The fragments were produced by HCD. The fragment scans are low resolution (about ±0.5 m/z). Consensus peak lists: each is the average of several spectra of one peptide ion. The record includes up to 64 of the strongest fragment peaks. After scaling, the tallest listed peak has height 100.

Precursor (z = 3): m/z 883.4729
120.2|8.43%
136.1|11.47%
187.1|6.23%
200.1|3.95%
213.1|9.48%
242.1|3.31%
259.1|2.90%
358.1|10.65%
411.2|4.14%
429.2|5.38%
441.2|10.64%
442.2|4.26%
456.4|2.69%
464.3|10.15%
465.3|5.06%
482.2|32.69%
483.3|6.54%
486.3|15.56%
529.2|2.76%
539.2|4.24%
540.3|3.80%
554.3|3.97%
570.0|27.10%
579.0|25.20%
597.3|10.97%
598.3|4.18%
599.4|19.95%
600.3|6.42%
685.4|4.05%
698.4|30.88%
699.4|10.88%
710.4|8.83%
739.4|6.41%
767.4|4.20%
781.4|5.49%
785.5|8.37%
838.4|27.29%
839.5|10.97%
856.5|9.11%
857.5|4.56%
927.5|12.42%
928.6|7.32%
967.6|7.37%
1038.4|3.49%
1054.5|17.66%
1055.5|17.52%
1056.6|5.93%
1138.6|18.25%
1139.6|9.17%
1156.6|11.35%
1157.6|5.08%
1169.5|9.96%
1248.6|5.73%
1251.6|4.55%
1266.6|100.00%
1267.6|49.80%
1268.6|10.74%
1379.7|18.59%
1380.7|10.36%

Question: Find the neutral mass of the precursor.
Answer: 2647.397 Da, calculated as (m/z − 1.00728) × 3.

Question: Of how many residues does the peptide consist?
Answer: Peptide length = 25 residues.

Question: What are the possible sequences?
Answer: PLFQLVSAAQTILPDSEGAIDGHLR [almost certain, 99%]

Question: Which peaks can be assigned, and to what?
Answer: imm(F) = 120.2, y3 2+ = 213.1, b3 = 358.1, y4-H2O or b9 2+ = 464.3, y4 = 482.2, y4 13C = 483.3, b4 = 486.3, b11 2+ = 579.0, y5 = 597.3, y5 13C = 598.3, b5 = 599.4, b5 13C = 600.3, b6 = 698.4, b6 13C = 699.4, y6 = 710.4, b7-H2O = 767.4, y7 = 781.4, b7 = 785.5, y8 = 838.4, b8 = 856.5, b8 13C = 857.5, b9 = 927.5, b9 13C = 928.6, y10 = 1054.5, b11-H2O = 1138.6, b11 = 1156.6, b11 13C = 1157.6, y11 = 1169.5, y12-H2O = 1248.6, y12 = 1266.6, y12 13C = 1267.6, y13 = 1379.7, y13 13C = 1380.7

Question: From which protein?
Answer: Chalcone synthase WHP1 (WHP1, P24824), residues 238 to 262 (shared; other genes: 1).

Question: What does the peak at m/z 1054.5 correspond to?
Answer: What appears at m/z 1054.5 is y10, namely the last 10 residues (SEGAIDGHLR), charge 1+.